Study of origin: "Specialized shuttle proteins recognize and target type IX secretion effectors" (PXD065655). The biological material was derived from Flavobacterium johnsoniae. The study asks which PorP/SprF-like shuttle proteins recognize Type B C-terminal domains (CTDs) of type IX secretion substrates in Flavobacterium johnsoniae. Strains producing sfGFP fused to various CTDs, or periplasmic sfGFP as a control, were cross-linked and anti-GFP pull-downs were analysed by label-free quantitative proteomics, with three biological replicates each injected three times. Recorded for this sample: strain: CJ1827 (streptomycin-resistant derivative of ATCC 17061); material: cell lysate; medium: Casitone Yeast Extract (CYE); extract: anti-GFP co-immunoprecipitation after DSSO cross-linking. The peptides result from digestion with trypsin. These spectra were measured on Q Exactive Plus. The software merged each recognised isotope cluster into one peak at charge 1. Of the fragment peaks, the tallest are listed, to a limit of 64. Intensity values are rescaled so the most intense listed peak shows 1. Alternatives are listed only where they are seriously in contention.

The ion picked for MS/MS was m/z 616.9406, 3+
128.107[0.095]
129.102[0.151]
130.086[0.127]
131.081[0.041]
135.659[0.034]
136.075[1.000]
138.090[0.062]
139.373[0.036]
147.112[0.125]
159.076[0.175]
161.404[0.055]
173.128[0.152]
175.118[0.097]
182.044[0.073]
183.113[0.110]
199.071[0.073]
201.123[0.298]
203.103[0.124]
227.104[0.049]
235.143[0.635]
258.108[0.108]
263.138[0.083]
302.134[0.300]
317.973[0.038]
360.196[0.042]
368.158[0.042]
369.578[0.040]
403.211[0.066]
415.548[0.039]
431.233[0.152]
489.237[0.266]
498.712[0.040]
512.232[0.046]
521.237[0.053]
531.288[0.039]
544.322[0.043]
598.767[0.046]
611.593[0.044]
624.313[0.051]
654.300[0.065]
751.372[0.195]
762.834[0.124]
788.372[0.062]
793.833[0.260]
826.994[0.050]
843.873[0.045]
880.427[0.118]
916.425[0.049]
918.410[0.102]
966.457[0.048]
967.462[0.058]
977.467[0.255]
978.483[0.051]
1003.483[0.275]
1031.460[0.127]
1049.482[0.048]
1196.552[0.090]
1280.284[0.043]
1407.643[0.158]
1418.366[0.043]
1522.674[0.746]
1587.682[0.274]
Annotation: y1 (147.112); y7++ (403.211); y9 (1049.482); y10 (1196.552); y13++ (793.833); b2 (263.138); y1-H2O (129.102); y1-NH3 (130.086); y2-NH3 (201.123); y11-NH3++ (654.300); y12-CH4SO (1407.643); y13-CH4SO (1522.674); a2 (235.143); imm(Y) (136.075)
Putative peptide: YVDM(ox)QFEDDRQSTAK [strong]
Modifications: oxidation on M4
Calculated monoisotopic mass: 1847.7996 Da
Intensity explained: 46%
Bonds covered: 5 of 14
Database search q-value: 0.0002
From protein: CarboxypepD_reg-like domain-containing protein (SAMN05444388_101132, A0A1M5FW68)
Precursor neutral mass: 1847.800 Da